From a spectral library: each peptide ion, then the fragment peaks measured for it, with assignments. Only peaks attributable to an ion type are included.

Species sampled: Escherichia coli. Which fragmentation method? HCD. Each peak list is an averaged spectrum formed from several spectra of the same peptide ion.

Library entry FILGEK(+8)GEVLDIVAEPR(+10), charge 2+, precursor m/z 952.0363
#1 102.0550 [15] [immonium E]
#2 120.0806 [100] [immonium F]
#3 185.1269 [37] [y1]
#4 233.1642 [65] [a2]
#5 261.1589 [28] [b2]
#6 282.1791 [81] [y2]
#7 694.4102 [43] [y6]
#8 809.4409 [13] [y7]
#9 922.5280 [17] [y8]
#10 1021.5970 [13] [y9]
#11 1207.6530 [31] [y11]
Est. probability: 0.99

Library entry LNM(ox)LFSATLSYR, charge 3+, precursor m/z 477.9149
#1 120.0812 [78] [immonium F]
#2 136.0758 [78] [immonium Y]
#3 173.1287 [31] [int LS-CO]
#4 175.1191 [58] [y1]
#5 183.1135 [28] [int LS-H2O]
#6 200.1394 [17] [a2]
#7 201.1237 [52] [int LS]
#8 211.1079 [16] [b2-NH3]
#9 215.1393 [26] [int TL]
#10 228.1346 [100] [b2]
#11 710.3885 [18] [y6]
#12 797.4136 [61] [y7]
#13 944.4832 [94] [y8]
#14 1057.5745 [37] [y9]
Est. probability: 0.99